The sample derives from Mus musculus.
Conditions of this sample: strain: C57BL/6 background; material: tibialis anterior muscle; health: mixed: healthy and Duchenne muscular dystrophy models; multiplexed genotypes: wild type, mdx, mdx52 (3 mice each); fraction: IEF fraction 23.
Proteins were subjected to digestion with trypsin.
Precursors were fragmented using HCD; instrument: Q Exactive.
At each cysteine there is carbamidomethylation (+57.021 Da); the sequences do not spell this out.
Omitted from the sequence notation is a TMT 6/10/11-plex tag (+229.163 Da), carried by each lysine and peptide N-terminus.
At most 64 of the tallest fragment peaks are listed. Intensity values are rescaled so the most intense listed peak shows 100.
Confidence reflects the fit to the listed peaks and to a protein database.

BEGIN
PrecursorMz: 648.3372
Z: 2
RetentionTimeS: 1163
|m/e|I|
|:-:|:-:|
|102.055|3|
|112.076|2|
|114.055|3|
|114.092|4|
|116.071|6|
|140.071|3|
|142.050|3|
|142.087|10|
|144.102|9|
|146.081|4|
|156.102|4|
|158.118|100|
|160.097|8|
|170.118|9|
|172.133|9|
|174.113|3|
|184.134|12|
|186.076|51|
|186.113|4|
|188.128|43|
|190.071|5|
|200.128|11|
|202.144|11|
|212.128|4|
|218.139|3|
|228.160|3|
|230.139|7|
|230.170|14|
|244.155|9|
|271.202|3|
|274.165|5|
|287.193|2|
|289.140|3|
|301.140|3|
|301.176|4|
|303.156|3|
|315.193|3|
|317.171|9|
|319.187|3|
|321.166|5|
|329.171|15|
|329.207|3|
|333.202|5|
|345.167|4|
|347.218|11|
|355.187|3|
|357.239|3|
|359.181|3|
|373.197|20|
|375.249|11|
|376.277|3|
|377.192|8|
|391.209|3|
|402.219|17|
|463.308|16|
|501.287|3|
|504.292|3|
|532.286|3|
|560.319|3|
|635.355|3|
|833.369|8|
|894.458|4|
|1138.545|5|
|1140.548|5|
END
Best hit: GN[Deamidated]VCGDSK
Reliability: moderate
Other candidates: none found
Peak labels:
230.170 → intact tag
287.193 → b1+
376.277 → y1+
402.219 → b2+
463.308 → y2+
501.287 → b3+
635.355 → y4+
833.369 → b6+
894.458 → y6+